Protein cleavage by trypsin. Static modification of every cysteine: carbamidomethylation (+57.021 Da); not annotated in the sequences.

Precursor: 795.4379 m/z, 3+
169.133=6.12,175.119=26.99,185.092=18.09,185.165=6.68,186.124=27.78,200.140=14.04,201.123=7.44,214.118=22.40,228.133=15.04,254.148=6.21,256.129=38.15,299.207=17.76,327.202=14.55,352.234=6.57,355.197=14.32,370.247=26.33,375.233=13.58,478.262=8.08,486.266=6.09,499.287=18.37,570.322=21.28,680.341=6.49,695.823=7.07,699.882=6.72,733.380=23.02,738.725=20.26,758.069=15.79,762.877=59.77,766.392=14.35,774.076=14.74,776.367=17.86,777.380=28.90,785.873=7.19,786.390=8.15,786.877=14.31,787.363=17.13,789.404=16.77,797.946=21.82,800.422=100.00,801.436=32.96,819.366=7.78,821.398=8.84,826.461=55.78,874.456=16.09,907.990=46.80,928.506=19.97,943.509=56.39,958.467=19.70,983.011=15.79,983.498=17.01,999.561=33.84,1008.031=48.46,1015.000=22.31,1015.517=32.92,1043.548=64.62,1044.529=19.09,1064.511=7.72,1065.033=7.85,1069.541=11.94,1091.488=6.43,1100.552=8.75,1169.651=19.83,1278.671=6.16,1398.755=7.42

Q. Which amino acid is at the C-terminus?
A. That is arginine (R).

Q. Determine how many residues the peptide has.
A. Residues: 23.

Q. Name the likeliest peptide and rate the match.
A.
#1 LGKAEAYGPVTQGIAKPVNDLSR	very strong, 99%

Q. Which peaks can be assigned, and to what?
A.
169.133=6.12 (?),175.119=26.99 (y1),185.092=18.09 (?),185.165=6.68 (?),186.124=27.78 (internal GK),200.140=14.04 (internal KA),201.123=7.44 (internal VT),214.118=22.40 (internal VN),228.133=15.04 (?),254.148=6.21 (internal GPV),256.129=38.15 (?),299.207=17.76 (b3),327.202=14.55 (?),352.234=6.57 (b4-H2O),355.197=14.32 (internal GPVT),370.247=26.33 (b4),375.233=13.58 (y3),478.262=8.08 (?),486.266=6.09 (?),499.287=18.37 (b5),570.322=21.28 (b6),680.341=6.49 (?),695.823=7.07 (?),699.882=6.72 (y13^2+),733.380=23.02 (b7),738.725=20.26 (?),758.069=15.79 (?),762.877=59.77 (?),766.392=14.35 (?),774.076=14.74 (?),776.367=17.86 (?),777.380=28.90 (?),785.873=7.19 (?),786.390=8.15 (?),786.877=14.31 (?),787.363=17.13 (?),789.404=16.77 (?),797.946=21.82 (y15^2+),800.422=100.00 (y7),801.436=32.96 (?),819.366=7.78 (?),821.398=8.84 (?),826.461=55.78 (y16^2+),874.456=16.09 (?),907.990=46.80 (y17^2+),928.506=19.97 (y8),943.509=56.39 (y18^2+),958.467=19.70 (?),983.011=15.79 (?),983.498=17.01 (?),999.561=33.84 (y9),1008.031=48.46 (y19^2+),1015.000=22.31 (?),1015.517=32.92 (?),1043.548=64.62 (y20^2+),1044.529=19.09 (?),1064.511=7.72 (?),1065.033=7.85 (?),1069.541=11.94 (?),1091.488=6.43 (?),1100.552=8.75 (?),1169.651=19.83 (y11),1278.671=6.16 (?),1398.755=7.42 (y13)

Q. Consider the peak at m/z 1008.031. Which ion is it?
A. The annotation at m/z 1008.031 is y19^2+, which stands for the last 19 residues (EAYGPVTQGIAKPVNDLSR), charge 2+.

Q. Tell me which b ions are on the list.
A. b3, b4, b5, b6 and b7.

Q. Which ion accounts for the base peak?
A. The signal at m/z 800.422 corresponds to y7, namely the last 7 residues (PVNDLSR), charge 1+.